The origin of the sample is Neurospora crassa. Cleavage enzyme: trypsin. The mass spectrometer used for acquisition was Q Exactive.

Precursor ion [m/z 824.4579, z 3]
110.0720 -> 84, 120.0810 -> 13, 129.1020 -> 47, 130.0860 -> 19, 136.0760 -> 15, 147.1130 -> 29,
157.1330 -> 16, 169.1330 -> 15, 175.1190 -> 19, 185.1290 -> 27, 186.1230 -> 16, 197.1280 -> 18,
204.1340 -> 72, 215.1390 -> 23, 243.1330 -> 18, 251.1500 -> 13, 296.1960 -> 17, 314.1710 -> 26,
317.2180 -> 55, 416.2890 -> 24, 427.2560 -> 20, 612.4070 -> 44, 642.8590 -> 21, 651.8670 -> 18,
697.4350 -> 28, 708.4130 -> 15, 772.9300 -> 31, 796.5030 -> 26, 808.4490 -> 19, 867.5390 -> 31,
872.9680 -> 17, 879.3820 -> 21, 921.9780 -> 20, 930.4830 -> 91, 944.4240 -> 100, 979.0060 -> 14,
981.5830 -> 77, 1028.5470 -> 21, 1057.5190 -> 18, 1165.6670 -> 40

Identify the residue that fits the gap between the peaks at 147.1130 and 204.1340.
They sit 57.0210 apart, and that matches glycine (G) (residue mass 57.0215).

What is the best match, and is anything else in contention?
RVQLSLVANPSHLEAEDPVVLGK - 0.99

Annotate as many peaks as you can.
110.0720  imm(H)
120.0810  b2-NH3++
129.1020  y1-H2O
130.0860  y1-NH3
147.1130  y1
169.1330  internal-PV-CO
186.1230  y2-H2O
197.1280  internal-PV
204.1340  y2
215.1390  internal-LE-CO
243.1330  internal-LE
251.1500  internal-HL
296.1960  internal-PVV
314.1710  internal-LEA
317.2180  y3
416.2890  y4
612.4070  y6
642.8590  b12-H2O++
651.8670  b12++
697.4350  b6
708.4130  b13++
772.9300  b14++
796.5030  b7
808.4490  b15++
867.5390  b8
872.9680  b16++
921.9780  b17-NH3++
930.4830  b17++
979.0060  b18++
981.5830  b9
1028.5470  b19++
1165.6670  b11

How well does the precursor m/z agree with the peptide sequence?
From the calculated m/z, 824.4587, an error of -1.0 ppm follows.